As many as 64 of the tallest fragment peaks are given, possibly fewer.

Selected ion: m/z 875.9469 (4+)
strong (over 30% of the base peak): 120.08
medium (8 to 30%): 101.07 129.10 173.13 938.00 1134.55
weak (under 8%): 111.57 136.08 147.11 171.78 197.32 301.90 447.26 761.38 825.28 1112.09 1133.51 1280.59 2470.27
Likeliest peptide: VSGTLRLDLASYRELEAFAQFGSDLDQATQAK
Match probability: 60%
What each peak is: 101.07 Q immonium | 120.08 F immonium | 129.10 y1-H2O | 136.08 Y immonium | 147.11 y1 | 447.26 y4 | 761.38 y7 | 938.00 b17 2+

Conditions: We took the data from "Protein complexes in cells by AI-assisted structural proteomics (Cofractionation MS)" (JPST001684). Taxonomy: Bacillus subtilis subsp. subtilis str. 168. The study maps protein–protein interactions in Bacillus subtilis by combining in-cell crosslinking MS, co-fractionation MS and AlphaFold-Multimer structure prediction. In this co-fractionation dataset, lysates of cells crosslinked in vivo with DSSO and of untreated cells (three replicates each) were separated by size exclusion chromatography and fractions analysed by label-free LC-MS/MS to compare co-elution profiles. Recorded for this sample: strain: 168. Enzyme: trypsin. The peptides were measured on Q Exactive.